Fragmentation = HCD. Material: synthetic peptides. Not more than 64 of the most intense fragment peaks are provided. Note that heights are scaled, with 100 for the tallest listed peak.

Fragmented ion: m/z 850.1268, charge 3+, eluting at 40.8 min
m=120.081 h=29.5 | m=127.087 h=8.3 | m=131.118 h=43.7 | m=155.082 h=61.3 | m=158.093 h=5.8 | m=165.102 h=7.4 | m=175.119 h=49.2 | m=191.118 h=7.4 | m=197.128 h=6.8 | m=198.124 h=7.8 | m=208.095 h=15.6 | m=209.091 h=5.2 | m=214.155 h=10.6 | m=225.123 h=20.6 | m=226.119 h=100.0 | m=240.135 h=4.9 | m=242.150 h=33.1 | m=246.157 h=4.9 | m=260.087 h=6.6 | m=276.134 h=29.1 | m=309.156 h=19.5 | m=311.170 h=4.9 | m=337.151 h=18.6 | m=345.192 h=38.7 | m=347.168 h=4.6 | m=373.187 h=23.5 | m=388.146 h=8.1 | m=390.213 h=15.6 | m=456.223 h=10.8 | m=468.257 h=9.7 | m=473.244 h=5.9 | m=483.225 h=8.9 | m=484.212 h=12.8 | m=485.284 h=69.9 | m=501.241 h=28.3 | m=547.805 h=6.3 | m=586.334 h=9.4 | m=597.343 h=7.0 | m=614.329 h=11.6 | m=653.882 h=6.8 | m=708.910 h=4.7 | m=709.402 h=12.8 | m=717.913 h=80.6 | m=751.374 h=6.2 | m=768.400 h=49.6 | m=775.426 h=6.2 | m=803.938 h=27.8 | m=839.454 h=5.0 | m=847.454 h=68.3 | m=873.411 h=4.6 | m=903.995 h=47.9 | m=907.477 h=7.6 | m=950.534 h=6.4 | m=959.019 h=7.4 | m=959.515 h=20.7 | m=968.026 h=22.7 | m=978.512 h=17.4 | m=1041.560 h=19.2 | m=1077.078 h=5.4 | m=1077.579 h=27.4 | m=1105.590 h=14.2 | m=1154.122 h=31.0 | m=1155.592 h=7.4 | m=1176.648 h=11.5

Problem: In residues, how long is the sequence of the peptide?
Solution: It contains 25 residues.

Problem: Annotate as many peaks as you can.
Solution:
175.119	y1
246.157	y2
485.284	y5
768.400	y8
547.805	y11^2+
597.343	y12^2+
653.882	y13^2+
717.913	y14^2+
775.426	y15^2+
803.938	y16^2+
847.454	y17^2+
903.995	y18^2+
1041.560	y20^2+
1077.078	y21^2+
1105.590	y22^2+
1154.122	y23^2+
242.150	b2
614.329	b6
968.026	b19^2+
158.093	y1-17
468.257	y5-17
751.374	y8-17
907.477	y9-17
978.512	y10-17
1077.579	y11-17
1176.648	y12-17
708.910	y14-18^2+
709.402	y14-17^2+
225.123	b2-17
959.019	b19-18^2+
959.515	b19-17^2+
214.155	a2
586.334	a6
127.087	internal PG-28
155.082	internal PG
198.124	internal QP-28
226.119	internal QP
240.135	internal PAA
260.087	internal SGD
276.134	internal FQ
311.170	internal PAAA
373.187	internal PGAF
388.146	internal SGDQ
120.081	imm. F

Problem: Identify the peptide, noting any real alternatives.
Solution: LQPGAFQLSGDQLVVARPGEPAAAR (0.99)

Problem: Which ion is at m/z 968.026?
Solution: For m/z 968.026, the assignment is b19^2+: the first 19 residues (LQPGAFQLSGDQLVVARPG), charge 2+.

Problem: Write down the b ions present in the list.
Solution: b2, b6 and b19.

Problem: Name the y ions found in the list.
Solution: y1, y2, y5, y8, y11, y12, y13, y14, y15, y16, y17, y18, y20, y21, y22 and y23.

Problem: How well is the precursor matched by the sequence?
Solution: The calculated m/z equals 850.1259; accordingly, the error equals +1.1 ppm.